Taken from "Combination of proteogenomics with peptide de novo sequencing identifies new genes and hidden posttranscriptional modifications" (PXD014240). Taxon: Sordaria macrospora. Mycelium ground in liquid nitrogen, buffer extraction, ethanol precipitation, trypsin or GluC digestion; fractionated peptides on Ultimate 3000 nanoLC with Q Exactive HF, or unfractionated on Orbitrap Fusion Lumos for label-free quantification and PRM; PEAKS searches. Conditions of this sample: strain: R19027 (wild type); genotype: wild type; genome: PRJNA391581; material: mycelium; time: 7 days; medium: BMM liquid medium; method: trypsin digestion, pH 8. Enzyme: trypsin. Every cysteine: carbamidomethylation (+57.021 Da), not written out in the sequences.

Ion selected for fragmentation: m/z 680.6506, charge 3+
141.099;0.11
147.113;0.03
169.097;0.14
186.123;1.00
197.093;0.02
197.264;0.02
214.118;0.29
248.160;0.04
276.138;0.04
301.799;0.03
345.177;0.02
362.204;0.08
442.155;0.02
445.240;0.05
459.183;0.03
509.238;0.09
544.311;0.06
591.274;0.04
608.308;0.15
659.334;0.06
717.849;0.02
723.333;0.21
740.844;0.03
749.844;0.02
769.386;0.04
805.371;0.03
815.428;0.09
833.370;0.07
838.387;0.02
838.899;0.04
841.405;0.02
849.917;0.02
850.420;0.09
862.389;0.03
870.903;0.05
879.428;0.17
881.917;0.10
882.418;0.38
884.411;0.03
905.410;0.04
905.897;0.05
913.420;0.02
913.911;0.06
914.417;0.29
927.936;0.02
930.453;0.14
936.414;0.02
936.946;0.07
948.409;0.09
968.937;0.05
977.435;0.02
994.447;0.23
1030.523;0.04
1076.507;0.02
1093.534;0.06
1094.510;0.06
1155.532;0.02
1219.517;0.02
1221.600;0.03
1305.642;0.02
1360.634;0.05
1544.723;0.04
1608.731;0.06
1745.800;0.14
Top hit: NVSNQEM[+15.9949]KVDGVDVM[+15.9949]NTK (almost certain)
Modified residues: oxidation on M7 and oxidation on M15; Calculated monoisotopic mass: 2038.9300 Da; Precursor error: +0.0 ppm; Matched intensity: 61%; Backbone bonds with an ion: 11 of 17; Source protein: Glucose-6-phosphate isomerase (SMACR_00816, A0A8S9A3C7); Position in protein: 114-131; Measured neutral mass: 2038.930 Da
Fragment assignments: y1 +K 147.113, y2 +T 248.160, y3 +N 362.204, y4 +M[+15.9949] 509.238, y5 +V 608.308, y6 +D 723.333, y8 +GV 879.428, y9 +D 994.447, y10 +V 1093.534, y11 +K 1221.600, y16(2+) 913.911, b2 +NV 214.118, y3-NH3 345.177, y4-CH4SO 445.240, y5-CH4SO 544.311, y5-NH3 591.274, y6-CH4SO 659.334, y7-NH3 805.371, y8-CH4SO 815.428, y8-NH3 862.389, y9-CH4SO 930.453, y9-NH3 977.435, y10-NH3 1076.507, y13-NH3(2+) 740.844, y14-NH3 1608.731, y16-CH4SO(2+) 881.917, y16-NH3(2+) 905.410, b2-NH3 197.093, a2 186.123, int. M[+15.9949]K 276.138, int. SNQE 459.183